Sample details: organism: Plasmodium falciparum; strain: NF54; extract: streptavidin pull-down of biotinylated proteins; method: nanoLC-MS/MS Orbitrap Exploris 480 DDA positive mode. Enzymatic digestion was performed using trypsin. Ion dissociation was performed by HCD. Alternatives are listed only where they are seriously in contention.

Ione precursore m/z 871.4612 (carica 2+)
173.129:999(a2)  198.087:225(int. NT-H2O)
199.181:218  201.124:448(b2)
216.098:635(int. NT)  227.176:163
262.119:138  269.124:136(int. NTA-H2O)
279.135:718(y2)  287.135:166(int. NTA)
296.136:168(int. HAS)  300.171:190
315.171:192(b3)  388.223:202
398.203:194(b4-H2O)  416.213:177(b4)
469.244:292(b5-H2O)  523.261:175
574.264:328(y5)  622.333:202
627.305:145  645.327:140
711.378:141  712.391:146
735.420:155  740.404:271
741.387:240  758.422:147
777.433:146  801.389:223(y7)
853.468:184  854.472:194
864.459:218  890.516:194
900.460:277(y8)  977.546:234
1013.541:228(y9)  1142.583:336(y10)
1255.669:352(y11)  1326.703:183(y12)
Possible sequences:
  TVNTALEIVNLHASPY [99%]
Formula: C78H124N20O25
Intensity explained: 62%
Cleavages seen: 10 of 15
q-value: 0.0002
Precursor neutral mass: 1740.908 Da
Residues the ladder does not order: T1-V2, N10-L11, H12-S14, P15-Y16